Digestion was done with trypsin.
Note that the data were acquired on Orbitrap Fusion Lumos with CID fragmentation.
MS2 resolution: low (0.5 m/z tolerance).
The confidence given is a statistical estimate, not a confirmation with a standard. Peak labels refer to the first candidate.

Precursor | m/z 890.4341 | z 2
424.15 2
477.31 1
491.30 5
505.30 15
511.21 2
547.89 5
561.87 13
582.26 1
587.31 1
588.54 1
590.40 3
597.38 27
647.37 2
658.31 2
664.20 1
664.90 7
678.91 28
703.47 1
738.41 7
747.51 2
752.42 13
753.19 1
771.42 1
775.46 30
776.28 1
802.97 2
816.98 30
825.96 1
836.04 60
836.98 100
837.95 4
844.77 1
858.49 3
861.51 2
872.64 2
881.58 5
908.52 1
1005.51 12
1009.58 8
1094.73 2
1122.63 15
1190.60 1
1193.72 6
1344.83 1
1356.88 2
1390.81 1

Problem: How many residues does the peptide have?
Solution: 13 residues long.

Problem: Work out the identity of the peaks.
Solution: 587.31 y4 | 658.31 y5 | 1005.51 y8 | 590.40 b3 | 775.46 b5 | 1009.58 b7 | 505.30 b7 2+ | 1122.63 b8 | 561.87 b8 2+ | 1193.72 b9 | 597.38 b9 2+ | 678.91 b10 2+ | 752.42 b11 2+ | 816.98 b12 2+ | 747.51 a5 | 1094.73 a8 | 881.58 precursor-H2O 2+ | 776.28 b5 isotope

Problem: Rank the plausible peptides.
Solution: (tmt)-C(cam)SLGQPHIAYFEE
How sure: 99%

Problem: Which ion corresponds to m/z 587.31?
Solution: m/z: 587.31 | Ion: y4 | Description: the last 4 residues (YFEE), charge 1+